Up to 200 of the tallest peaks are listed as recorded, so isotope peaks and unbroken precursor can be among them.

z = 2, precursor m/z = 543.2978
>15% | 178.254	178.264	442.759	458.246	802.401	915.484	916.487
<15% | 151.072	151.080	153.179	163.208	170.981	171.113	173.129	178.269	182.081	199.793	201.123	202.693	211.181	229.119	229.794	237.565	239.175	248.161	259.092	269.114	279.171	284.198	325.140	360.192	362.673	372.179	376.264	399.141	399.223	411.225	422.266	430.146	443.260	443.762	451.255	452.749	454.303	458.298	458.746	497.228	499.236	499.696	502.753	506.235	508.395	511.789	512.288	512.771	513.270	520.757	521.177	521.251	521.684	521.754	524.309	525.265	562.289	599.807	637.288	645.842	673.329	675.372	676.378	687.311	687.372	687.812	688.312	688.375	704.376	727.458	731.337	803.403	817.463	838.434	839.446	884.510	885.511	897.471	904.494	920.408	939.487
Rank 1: AVLDYLYTK [99%]
PTMs: none; Chemical formula: C52H80N10O15; Calculated monoisotopic mass: 1084.5805 Da; Precursor mass error: +0.5 ppm; Explained intensity: 54%; Bond coverage: 7 of 8; Protein match: Rho-related BTB domain-containing protein 1 (RHOBTB1, O94844); Protein positions: 538-546; Organism: Homo sapiens
Marked peaks: [(248.161, "y2 +TK"), (411.225, "y3 +Y"), (524.309, "y4 +L"), (687.372, "y5 +Y"), (802.401, "y6 +D"), (915.484, "y7 +L"), (458.246, "y7²⁺"), (171.113, "b2 +AV"), (284.198, "b3 +L"), (399.223, "b4 +D"), (562.289, "b5 +Y"), (675.372, "b6 +L"), (838.434, "b7 +Y"), (939.487, "b8 +T"), (897.471, "y7-H2O"), (201.123, "internal-LD-CO"), (229.119, "internal-LD"), (458.746, "y7²⁺ 13C"), (676.378, "b6 13C"), (688.375, "y5 13C"), (803.403, "y6 13C"), (916.487, "y7 13C")]

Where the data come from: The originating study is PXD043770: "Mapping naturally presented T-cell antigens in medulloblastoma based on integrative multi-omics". The origin of the sample is Homo sapiens. Which protease was used? None; the peptides were measured undigested. Measured on Orbitrap Fusion Lumos (CID).